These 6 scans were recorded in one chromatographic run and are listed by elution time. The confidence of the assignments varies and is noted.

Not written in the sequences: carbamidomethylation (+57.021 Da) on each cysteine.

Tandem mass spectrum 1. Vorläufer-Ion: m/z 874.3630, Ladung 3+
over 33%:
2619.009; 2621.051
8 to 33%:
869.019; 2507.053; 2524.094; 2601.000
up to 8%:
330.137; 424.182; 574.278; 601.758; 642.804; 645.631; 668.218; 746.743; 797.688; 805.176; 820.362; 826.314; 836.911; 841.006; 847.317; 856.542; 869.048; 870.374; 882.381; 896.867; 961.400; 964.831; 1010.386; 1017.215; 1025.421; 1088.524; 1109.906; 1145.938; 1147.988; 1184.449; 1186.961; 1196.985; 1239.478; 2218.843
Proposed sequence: no reliable match

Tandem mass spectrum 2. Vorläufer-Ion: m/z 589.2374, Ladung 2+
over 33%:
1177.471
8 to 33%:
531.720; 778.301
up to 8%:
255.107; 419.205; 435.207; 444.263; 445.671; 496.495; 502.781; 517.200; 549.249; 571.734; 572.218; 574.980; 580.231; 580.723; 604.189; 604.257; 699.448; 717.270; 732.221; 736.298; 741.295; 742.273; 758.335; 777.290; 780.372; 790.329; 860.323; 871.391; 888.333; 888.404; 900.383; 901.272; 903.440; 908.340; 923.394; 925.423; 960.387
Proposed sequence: unknown

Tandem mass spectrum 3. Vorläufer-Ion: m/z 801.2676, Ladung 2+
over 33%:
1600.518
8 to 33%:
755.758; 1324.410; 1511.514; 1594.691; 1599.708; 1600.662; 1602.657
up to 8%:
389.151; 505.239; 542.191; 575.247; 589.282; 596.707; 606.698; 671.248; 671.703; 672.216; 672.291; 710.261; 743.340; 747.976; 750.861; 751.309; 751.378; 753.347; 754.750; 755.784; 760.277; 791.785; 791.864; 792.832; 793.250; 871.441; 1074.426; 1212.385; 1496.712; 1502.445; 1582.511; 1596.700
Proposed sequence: MAADIS[Phospho]ESS[Phospho]GADCK (speculative); alternatively MAADIS[Phospho]ES[Phospho]SGADCK (speculative); alternatively MAADISES[Phospho]S[Phospho]GADCK (speculative)
Identified fragments, assuming the first: 389.151 = b(4)

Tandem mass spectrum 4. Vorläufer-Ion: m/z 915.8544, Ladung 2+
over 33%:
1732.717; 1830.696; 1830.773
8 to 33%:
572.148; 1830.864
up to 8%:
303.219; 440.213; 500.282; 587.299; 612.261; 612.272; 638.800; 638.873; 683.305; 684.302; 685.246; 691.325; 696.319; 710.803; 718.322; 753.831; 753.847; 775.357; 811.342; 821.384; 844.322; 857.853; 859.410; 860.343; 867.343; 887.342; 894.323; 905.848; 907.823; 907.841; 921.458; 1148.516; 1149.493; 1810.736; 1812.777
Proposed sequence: not identified

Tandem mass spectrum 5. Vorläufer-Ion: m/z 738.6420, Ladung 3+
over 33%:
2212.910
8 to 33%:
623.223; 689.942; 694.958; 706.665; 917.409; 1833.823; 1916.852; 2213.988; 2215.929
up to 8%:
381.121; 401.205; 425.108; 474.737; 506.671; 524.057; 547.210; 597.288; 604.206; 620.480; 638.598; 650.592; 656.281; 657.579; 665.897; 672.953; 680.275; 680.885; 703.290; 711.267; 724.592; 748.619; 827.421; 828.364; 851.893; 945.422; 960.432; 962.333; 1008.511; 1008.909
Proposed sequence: unidentified

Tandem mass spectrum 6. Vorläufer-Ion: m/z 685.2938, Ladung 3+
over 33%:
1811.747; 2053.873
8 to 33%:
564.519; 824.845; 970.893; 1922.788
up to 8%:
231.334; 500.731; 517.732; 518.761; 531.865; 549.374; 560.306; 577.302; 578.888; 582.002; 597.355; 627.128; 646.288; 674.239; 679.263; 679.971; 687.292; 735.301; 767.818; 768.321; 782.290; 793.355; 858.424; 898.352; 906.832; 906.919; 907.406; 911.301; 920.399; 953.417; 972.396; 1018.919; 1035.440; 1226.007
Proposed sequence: unassigned

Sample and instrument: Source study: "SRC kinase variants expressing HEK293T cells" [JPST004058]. This one is from Homo sapiens. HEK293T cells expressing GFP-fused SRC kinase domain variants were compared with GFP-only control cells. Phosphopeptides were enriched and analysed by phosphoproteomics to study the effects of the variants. Conditions of this sample: strain: HEK293T; material: cell lysate; extract: TiO2 phosphopeptide enrichment. The sample was digested using trypsin.